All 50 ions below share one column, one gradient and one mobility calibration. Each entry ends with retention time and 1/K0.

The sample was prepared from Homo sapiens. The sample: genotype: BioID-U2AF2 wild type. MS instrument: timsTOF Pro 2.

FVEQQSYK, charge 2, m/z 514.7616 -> 1/K0 0.878, RT 33.1 min
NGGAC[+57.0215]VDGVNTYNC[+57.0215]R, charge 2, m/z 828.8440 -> 1/K0 1.039, RT 37.4 min
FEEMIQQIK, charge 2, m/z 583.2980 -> 1/K0 0.938, RT 57.6 min
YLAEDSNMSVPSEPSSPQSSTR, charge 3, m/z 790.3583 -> 1/K0 0.930, RT 56.2 min
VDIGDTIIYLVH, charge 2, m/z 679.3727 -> 1/K0 0.985, RT 94.4 min
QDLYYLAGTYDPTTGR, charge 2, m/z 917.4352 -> 1/K0 1.120, RT 72.0 min
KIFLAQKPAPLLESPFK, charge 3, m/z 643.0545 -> 1/K0 0.900, RT 70.1 min
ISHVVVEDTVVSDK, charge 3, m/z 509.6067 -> 1/K0 0.799, RT 45.9 min
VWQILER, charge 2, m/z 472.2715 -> 1/K0 0.835, RT 61.6 min
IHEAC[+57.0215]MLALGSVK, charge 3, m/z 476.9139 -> 1/K0 0.805, RT 56.6 min
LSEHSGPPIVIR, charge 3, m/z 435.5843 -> 1/K0 0.820, RT 46.1 min
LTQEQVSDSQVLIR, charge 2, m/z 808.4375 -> 1/K0 1.068, RT 57.2 min
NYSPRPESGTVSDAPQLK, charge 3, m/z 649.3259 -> 1/K0 0.878, RT 43.3 min
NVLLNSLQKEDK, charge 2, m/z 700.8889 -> 1/K0 1.046, RT 48.7 min
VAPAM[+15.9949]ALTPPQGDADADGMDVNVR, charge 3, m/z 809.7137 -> 1/K0 1.043, RT 66.6 min
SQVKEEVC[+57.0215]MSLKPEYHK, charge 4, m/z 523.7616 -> 1/K0 0.822, RT 40.4 min
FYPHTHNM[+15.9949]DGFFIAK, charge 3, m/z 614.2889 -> 1/K0 0.889, RT 52.6 min
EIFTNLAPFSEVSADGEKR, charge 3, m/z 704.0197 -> 1/K0 0.989, RT 77.1 min
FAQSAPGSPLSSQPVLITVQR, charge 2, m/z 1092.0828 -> 1/K0 1.279, RT 75.4 min
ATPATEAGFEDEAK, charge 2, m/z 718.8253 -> 1/K0 1.016, RT 41.9 min
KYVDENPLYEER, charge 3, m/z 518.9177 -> 1/K0 0.824, RT 45.8 min
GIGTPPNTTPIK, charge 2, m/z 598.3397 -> 1/K0 0.937, RT 46.0 min
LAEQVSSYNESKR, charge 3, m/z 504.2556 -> 1/K0 0.820, RT 28.9 min
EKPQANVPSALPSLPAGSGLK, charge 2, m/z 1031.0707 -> 1/K0 1.245, RT 65.5 min
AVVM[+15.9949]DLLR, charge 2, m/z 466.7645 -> 1/K0 0.846, RT 57.7 min
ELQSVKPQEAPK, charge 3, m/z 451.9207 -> 1/K0 0.832, RT 29.8 min
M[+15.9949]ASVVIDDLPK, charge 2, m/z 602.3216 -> 1/K0 0.960, RT 60.1 min
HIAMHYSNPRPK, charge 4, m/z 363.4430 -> 1/K0 0.735, RT 14.3 min
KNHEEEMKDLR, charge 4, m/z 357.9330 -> 1/K0 0.724, RT 13.6 min
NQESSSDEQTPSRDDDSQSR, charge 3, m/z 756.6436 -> 1/K0 0.891, RT 25.5 min
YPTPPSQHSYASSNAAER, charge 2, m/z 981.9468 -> 1/K0 1.172, RT 34.6 min
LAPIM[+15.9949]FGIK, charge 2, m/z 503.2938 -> 1/K0 0.865, RT 68.0 min
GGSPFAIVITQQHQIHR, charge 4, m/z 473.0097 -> 1/K0 0.812, RT 59.1 min
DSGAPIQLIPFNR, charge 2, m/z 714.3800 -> 1/K0 0.979, RT 82.5 min
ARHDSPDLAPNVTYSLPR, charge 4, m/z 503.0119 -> 1/K0 0.897, RT 57.1 min
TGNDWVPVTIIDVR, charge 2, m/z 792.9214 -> 1/K0 1.046, RT 86.8 min
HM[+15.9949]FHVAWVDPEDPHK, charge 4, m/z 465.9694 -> 1/K0 0.842, RT 49.9 min
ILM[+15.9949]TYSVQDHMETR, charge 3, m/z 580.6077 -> 1/K0 0.893, RT 48.8 min
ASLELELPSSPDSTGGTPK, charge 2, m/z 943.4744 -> 1/K0 1.146, RT 69.6 min
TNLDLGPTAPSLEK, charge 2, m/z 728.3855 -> 1/K0 1.031, RT 61.3 min
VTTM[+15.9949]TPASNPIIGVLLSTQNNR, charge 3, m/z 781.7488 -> 1/K0 1.032, RT 91.4 min
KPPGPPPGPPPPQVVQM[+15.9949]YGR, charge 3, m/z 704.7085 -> 1/K0 0.909, RT 54.4 min
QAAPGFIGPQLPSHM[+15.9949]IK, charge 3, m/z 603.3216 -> 1/K0 0.987, RT 59.3 min
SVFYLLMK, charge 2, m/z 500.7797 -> 1/K0 0.866, RT 79.7 min
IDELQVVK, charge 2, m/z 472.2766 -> 1/K0 0.851, RT 50.1 min
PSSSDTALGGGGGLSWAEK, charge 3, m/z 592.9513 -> 1/K0 0.953, RT 61.5 min
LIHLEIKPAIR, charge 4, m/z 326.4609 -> 1/K0 0.737, RT 56.8 min
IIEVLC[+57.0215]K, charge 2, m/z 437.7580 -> 1/K0 0.806, RT 51.2 min
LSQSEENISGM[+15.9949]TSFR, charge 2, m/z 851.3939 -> 1/K0 1.071, RT 47.4 min
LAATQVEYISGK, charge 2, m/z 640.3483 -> 1/K0 0.964, RT 52.6 min